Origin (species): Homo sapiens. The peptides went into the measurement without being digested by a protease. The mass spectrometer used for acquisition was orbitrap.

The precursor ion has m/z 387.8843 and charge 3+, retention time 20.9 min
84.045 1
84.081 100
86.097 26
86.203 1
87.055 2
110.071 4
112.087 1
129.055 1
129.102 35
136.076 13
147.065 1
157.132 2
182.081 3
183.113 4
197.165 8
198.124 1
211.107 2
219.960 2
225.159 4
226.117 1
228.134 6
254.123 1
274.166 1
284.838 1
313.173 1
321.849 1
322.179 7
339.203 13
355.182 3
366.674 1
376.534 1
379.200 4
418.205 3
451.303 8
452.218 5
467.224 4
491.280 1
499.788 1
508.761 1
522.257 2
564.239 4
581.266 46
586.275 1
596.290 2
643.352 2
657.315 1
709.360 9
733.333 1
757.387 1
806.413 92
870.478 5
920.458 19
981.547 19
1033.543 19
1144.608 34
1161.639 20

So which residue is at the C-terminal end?
It is tyrosine (Y).

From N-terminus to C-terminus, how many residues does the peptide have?
9 residues long.

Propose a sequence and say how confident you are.
1. KINPKNREY (confidence 0.99)

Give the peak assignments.
84.045 = imm. E-H2O, 84.081 = imm. K-NH3, 86.097 = imm. L/I, 87.055 = imm. N, 112.087 = imm. R-NH3, 136.076 = imm. Y, 182.081 = y1, 225.159 = b2-NH3, 228.134 = IN internal, 339.203 = b3-NH3, 355.182 = y5²⁺, 452.218 = y7-NH3²⁺, 467.224 = y3, 508.761 = y8-NH3²⁺, 564.239 = y4-NH3, 581.266 = y4, 709.360 = y5, 806.413 = y6, 920.458 = y7, 1033.543 = y8, 1161.639 = precursor

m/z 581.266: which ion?
m/z 581.266 represents y4, namely the last 4 residues (NREY), charge 1+.